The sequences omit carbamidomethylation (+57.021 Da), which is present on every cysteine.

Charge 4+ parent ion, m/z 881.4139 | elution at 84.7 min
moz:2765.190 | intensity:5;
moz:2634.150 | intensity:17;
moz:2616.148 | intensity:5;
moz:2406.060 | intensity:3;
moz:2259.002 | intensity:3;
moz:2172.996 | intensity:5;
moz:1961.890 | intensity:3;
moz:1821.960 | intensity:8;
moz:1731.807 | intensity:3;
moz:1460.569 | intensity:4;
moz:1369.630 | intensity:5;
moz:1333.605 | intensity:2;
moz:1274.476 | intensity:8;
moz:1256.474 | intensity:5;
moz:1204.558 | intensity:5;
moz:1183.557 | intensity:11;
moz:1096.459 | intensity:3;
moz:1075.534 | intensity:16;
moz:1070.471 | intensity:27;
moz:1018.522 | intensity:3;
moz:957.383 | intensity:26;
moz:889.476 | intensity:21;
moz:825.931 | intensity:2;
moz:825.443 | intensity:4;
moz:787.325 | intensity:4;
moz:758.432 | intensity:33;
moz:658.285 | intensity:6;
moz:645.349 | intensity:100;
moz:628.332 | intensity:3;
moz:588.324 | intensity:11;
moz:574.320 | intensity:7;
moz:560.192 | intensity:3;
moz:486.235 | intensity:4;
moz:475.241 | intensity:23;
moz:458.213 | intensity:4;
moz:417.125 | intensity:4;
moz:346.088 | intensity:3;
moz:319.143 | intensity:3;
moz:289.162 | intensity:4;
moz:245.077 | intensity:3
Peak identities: 645.349 y5, 758.432 y6, 475.241 y3, 889.476 y7, 2634.150 b23, 1075.534 y9, 588.324 y4, 658.285 b6-H2O, 1204.558 b11, 2765.190 b24, 2616.148 b23-H2O, 2172.996 b19-NH3, 787.325 b7-H2O, 289.162 y2, 458.213 y3-NH3, 245.077 int DE, 628.332 y5-NH3, 319.143 int FGN, 1018.522 y8, 1333.605 y11
Best hit: EVFGNEEVGDKVKDVWGWDEEGEMIGIWNR, fairly high, 90%
Mods: none | Monoisotopic mass: 3521.6198 Da | Error: +1.9 ppm | Bond coverage: 10 of 29 | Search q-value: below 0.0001 | Protein match: FAD/NAD(P)-binding domain-containing protein (SMACR_05687, A0A8S8ZW16) | Protein positions: 595-624 | Taxon: Sordaria macrospora | Order not fixed by the main ion series: E1-K11, V12-D19, N29-R30

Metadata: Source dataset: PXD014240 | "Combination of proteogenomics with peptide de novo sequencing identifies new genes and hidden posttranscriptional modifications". organism=Sordaria macrospora. Sample details: strain: R19027 (wild type); genotype: wild type; genome: PRJNA391581; material: mycelium; time: 7 days; medium: BMM liquid medium; method: trypsin digestion, pH 8. The protease used was trypsin.